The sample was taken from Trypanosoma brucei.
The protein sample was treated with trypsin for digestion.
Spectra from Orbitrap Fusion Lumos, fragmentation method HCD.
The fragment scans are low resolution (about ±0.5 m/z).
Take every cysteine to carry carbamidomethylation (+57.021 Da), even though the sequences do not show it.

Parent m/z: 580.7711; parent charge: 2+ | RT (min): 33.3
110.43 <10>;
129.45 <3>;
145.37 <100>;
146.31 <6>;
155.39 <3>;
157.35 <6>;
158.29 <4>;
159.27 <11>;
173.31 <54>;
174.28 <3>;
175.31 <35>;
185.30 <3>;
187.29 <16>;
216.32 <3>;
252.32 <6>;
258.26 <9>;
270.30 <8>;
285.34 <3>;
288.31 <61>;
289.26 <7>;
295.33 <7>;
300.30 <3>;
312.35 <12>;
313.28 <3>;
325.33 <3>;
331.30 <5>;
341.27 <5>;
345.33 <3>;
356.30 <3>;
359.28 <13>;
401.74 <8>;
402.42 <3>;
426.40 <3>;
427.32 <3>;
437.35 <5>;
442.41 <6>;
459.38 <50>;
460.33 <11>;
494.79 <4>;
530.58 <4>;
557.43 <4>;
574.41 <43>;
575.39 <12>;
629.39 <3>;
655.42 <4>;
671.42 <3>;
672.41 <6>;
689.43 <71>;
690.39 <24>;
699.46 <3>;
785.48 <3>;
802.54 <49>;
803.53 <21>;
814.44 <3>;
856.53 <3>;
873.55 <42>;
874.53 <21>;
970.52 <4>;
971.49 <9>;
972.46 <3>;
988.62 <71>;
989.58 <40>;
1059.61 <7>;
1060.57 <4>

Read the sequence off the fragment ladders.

The precursor ion at m/z 580.7711 carries charge 2+, so its neutral mass is 1159.528 Da.

y series read C-terminus first; origin at water plus a proton (19.018):
y1 175.31: +156.29 = R
y2 312.35: +137.04 = H
y3 459.38: +147.03 = F
y4 574.41: +115.03 = D
y5 689.43: +115.02 = D
y6 802.54: +113.11 = L/I
y7 873.55: +71.01 = A
y8 988.62: +115.07 = D
y9 1059.61: +70.99 = A
Delta mass, final y ion to intact peptide (MH+): 100.92 = T

b series read N-terminus first; origin at a proton (1.007):
b2 173.31: +172.30 = tentatively A + T, or D + G, order unknown
b3 288.31: +115.00 = D
b4 359.28: +70.97 = A

For the matched peptide, TADALDDFHR, the calculated mass is 1159.526 Da. Telling L from I takes more than these masses.

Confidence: 99%
Interpreted peaks:
175.31  y1
312.35  y2
459.38  y3
574.41  y4
689.43  y5
345.33  y5 2+
802.54  y6
401.74  y6 2+
873.55  y7
437.35  y7 2+
988.62  y8
1059.61  y9
530.58  y9 2+
173.31  b2
288.31  b3
359.28  b4
157.35  y1-H2O
295.33  y2-NH3
442.41  y3-NH3
557.43  y4-NH3
671.42  y5-H2O
672.41  y5-NH3
785.48  y6-NH3
856.53  y7-NH3
970.52  y8-H2O
971.49  y8-NH3
270.30  b3-H2O
341.27  b4-H2O
145.37  a2
331.30  a4
460.33  y3 iso1
575.39  y4 iso1
690.39  y5 iso1
803.53  y6 iso1
874.53  y7 iso1
972.46  y8-NH3 iso1
989.58  y8 iso1
1060.57  y9 iso1